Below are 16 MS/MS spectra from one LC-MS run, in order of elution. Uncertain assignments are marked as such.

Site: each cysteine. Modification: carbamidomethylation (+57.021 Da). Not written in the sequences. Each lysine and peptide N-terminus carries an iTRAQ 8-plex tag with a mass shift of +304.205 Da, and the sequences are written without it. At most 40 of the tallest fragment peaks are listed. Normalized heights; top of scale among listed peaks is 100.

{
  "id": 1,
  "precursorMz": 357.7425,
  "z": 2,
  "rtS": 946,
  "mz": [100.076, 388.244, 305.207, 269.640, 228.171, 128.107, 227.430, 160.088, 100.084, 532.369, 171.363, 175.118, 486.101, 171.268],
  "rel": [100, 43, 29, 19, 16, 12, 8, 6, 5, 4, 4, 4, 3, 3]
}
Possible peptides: unidentified

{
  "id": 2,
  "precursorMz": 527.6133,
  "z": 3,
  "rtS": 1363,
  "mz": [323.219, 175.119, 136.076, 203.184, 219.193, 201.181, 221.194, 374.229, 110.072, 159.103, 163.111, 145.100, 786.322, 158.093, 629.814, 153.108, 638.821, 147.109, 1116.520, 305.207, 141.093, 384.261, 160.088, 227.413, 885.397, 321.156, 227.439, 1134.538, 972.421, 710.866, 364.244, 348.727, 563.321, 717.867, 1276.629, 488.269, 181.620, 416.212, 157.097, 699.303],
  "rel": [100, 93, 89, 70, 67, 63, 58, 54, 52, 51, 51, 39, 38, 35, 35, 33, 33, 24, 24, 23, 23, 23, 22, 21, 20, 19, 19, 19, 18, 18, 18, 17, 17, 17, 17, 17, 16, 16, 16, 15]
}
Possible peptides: unidentified

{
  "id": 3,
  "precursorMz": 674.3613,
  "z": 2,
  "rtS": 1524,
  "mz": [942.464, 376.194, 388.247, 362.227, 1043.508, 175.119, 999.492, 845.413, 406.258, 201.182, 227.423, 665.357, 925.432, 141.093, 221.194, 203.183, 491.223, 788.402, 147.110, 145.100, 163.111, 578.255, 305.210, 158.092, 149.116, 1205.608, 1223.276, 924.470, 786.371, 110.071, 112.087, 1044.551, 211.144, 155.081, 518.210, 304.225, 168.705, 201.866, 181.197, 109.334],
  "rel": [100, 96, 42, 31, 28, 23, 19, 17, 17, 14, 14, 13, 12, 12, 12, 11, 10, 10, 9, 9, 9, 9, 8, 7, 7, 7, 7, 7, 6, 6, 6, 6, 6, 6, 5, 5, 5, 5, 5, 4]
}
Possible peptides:
1) TPGPLSDGGSR	0.98
Modifications: only the fixed ones
Interpreted peaks: immonium R-NH3 = 112.087, int. PG = 155.081, y1-NH3 = 158.092, y1 = 175.119, int. PL = 211.144, y4 = 376.194, b1 = 406.258, y5 = 491.223, y6 = 578.255, parent-H2O^2 = 665.357, y8 = 788.402, y9 = 845.413, y10-NH3 = 925.432, y10 = 942.464

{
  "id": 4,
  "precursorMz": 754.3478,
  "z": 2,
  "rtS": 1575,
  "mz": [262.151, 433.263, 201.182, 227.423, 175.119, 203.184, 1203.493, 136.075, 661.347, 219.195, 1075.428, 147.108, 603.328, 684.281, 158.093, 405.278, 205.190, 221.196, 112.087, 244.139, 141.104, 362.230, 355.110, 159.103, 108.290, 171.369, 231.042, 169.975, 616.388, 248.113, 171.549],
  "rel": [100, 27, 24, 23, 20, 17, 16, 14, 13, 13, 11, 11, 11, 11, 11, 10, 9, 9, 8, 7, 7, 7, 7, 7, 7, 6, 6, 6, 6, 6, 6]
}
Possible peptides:
1) QNNYCFDSR	0.75
2) something unlisted	0.25
Interpreted peaks: immonium R-NH3 = 112.087, immonium Y = 136.075, y1-NH3 = 158.093, y1 = 175.119, y2-H2O = 244.139, y2 = 262.151, a1 = 405.278, b1 = 433.263, b3 = 661.347, y5 = 684.281, y8 = 1075.428

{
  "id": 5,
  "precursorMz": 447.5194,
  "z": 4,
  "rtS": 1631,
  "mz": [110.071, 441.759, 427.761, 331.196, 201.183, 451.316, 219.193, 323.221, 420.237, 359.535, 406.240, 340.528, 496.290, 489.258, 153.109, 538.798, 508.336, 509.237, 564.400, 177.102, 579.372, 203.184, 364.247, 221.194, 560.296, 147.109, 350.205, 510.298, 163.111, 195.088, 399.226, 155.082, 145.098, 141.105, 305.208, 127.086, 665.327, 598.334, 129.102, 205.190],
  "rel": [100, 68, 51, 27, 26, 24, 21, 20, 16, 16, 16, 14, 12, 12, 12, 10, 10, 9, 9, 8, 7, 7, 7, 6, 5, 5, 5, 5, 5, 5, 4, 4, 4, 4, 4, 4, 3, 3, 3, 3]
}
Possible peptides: none found

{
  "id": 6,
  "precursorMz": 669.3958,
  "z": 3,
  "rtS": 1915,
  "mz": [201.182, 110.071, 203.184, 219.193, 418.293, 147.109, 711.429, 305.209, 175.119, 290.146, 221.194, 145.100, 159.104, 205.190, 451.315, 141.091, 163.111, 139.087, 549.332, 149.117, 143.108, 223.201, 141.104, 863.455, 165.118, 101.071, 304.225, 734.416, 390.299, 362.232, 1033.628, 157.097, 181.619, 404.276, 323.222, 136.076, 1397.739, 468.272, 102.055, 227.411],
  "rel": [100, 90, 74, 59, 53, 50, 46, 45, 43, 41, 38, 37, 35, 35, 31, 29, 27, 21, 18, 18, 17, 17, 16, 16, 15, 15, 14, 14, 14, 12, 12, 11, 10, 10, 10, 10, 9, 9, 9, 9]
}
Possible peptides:
1) IMGQEKPYK	0.90
Modifications: only the fixed ones
Interpreted peaks: immonium Q = 101.071, immonium E = 102.055, immonium Y = 136.076, tag ion = 305.209, a1 = 390.299, b1 = 418.293, y1 = 451.315, b2 = 549.332, y3 = 711.429, b4 = 734.416, b5 = 863.455

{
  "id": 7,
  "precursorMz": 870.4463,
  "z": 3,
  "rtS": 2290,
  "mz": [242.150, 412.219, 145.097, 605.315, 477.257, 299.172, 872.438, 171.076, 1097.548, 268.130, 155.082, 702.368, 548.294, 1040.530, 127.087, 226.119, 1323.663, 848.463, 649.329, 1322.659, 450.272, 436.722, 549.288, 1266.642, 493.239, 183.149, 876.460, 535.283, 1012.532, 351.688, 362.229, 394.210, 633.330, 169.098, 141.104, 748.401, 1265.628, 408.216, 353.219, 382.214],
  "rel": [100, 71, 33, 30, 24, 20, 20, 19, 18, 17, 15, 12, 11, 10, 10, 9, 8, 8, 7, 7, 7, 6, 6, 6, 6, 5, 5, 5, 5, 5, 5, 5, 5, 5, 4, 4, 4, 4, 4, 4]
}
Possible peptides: none found

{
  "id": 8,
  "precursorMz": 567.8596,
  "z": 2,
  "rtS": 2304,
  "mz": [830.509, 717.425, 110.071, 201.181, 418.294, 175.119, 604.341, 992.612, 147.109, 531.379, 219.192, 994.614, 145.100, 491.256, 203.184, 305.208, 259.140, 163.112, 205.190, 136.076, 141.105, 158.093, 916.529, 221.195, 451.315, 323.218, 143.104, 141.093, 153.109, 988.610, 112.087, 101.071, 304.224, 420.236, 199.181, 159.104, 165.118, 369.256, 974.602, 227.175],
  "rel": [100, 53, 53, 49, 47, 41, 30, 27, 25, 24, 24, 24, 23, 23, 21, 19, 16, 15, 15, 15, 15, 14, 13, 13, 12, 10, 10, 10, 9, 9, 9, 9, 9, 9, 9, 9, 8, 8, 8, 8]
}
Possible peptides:
1) LLSLGATR	0.30
2) LLSAVTAR	0.10
3) something unlisted	0.60
The evidence is split between these peptides.
Interpreted peaks for the first candidate: immonium R-NH3 = 112.087, y1-NH3 = 158.093, y1 = 175.119, y2-NH3 = 259.140, b1 = 418.294, b2 = 531.379, y6 = 604.341, y7 = 717.425

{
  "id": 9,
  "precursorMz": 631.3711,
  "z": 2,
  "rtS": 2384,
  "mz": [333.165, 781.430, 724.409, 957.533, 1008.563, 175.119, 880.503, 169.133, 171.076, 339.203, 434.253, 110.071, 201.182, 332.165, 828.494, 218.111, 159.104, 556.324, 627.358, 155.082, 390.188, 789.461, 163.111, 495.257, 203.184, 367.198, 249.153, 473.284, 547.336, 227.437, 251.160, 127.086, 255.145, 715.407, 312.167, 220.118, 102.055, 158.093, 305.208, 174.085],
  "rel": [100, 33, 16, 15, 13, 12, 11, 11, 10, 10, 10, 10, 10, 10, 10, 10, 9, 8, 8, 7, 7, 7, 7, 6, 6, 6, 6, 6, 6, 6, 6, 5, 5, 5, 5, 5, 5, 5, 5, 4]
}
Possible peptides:
1) ELLELQGR	0.60
2) something unlisted	0.40
Interpreted peaks: immonium E = 102.055, y1-NH3 = 158.093, y1 = 175.119, b1 = 434.253, y4 = 473.284, b2 = 547.336, y6 = 715.407, b4 = 789.461, y7 = 828.494

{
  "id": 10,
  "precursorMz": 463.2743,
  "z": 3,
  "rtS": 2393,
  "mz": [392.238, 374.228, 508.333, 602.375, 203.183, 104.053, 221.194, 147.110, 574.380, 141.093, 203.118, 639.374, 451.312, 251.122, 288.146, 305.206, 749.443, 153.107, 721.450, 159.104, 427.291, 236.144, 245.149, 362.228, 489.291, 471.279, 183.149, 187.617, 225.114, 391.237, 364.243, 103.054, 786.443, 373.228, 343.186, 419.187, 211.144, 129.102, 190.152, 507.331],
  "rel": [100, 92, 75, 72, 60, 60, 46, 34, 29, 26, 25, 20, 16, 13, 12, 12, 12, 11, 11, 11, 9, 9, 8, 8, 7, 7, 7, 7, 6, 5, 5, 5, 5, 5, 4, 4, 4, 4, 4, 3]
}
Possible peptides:
1) SPIFGMK	0.20
2) SIPFGMK	0.15
3) something unlisted	0.65
Two adjacent residues could be the other way round.
Interpreted peaks for the first candidate: immonium M = 104.053, a1 = 364.243, b1 = 392.238, y1 = 451.312, b2-H2O = 471.279, b2 = 489.291, a3 = 574.380, b3 = 602.375, y3 = 639.374, a4 = 721.450, b4 = 749.443, y4 = 786.443

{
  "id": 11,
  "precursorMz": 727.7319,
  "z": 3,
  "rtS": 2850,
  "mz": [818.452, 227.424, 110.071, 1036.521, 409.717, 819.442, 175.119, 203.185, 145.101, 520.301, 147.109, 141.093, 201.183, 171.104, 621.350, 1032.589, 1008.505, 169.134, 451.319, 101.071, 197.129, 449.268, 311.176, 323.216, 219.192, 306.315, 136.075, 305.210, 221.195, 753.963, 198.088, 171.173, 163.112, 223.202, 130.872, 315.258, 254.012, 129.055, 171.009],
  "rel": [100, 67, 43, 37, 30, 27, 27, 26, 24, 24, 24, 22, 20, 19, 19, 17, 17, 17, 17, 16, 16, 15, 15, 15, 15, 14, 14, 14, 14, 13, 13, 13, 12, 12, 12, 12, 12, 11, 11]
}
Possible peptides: not identified

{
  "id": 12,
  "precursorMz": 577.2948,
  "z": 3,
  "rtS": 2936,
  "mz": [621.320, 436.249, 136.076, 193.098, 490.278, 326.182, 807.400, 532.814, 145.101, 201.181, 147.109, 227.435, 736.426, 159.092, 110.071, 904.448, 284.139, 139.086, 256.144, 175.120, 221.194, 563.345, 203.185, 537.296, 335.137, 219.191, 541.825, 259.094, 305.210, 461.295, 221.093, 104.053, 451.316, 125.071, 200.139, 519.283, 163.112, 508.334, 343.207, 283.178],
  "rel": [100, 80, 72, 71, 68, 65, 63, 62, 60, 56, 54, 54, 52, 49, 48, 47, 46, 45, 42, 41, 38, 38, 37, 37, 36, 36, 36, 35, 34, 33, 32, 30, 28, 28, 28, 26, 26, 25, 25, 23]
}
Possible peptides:
1) MTTTSPWMFPAR	0.98
Modifications: only the fixed ones
Interpreted peaks: immonium M = 104.053, immonium W = 159.092, y1 = 175.120, tag ion = 305.210, y3-NH3 = 326.182, y3 = 343.207, b1 = 436.249, y4 = 490.278, b2-H2O = 519.283, b2 = 537.296, y5 = 621.320, y6 = 807.400, y7 = 904.448

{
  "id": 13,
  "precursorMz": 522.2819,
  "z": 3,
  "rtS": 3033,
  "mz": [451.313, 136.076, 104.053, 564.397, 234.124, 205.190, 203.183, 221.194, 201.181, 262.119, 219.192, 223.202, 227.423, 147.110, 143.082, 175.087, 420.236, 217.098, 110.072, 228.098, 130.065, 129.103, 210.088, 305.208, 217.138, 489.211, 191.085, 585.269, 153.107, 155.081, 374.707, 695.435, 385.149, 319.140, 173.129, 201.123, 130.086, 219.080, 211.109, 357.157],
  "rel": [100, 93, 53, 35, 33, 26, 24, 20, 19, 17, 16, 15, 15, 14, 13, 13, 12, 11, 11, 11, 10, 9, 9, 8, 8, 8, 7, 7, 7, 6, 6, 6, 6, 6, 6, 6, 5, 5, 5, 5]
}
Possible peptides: no peptide assigned

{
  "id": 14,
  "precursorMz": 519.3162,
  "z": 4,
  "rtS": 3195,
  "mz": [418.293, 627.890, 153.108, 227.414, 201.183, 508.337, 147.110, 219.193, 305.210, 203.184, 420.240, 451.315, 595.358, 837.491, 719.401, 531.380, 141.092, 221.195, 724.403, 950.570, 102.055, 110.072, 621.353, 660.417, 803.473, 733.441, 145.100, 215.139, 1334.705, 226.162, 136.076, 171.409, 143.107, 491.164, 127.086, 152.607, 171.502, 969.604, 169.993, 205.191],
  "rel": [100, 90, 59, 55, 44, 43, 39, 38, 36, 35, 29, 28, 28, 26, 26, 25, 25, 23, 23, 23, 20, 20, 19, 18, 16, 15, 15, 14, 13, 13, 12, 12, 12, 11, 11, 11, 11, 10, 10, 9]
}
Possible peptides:
1) ILELLRPDPNTGK	0.90
Modifications: only the fixed ones
Interpreted peaks: immonium E = 102.055, y1^2 = 226.162, tag ion = 305.210, b1 = 418.293, y1 = 451.315, y2 = 508.337, b2 = 531.380, b8^2 = 627.890, b3 = 660.417, b10^2 = 733.441, b12-H2O^2 = 803.473

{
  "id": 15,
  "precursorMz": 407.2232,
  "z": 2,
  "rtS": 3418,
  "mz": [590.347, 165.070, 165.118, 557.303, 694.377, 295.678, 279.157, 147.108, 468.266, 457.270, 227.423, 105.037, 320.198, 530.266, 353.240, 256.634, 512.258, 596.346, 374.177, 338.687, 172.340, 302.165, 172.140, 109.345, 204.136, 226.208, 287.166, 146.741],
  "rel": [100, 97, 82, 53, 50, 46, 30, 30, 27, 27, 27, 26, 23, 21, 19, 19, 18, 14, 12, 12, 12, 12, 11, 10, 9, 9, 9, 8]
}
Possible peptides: unassigned

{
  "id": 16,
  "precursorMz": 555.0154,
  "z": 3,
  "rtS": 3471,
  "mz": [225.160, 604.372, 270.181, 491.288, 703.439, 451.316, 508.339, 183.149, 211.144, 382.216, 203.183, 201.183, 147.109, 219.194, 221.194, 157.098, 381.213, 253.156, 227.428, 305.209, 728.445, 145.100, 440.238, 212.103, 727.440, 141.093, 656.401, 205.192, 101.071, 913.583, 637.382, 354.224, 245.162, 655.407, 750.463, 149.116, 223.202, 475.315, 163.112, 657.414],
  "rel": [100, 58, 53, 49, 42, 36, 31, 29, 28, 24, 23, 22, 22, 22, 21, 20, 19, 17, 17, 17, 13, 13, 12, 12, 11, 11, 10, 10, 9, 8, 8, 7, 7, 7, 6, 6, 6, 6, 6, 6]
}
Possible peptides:
1) WLVPLLEGK	0.98
Modifications: only the fixed ones
Interpreted peaks: tag ion = 305.209, y1 = 451.316, b1 = 491.288, y2 = 508.339, b2 = 604.372, y3 = 637.382, b3 = 703.439, y4 = 750.463, b5 = 913.583

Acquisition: The biological material was derived from Capra hircus. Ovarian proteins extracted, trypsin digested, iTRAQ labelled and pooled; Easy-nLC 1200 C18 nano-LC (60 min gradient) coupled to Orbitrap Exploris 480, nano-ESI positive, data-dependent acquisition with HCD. Experimental condition: strain: Anhui white goat; material: ovary; itraq mix: prepubertal and pubertal ovaries. Enzyme used for proteolysis: trypsin.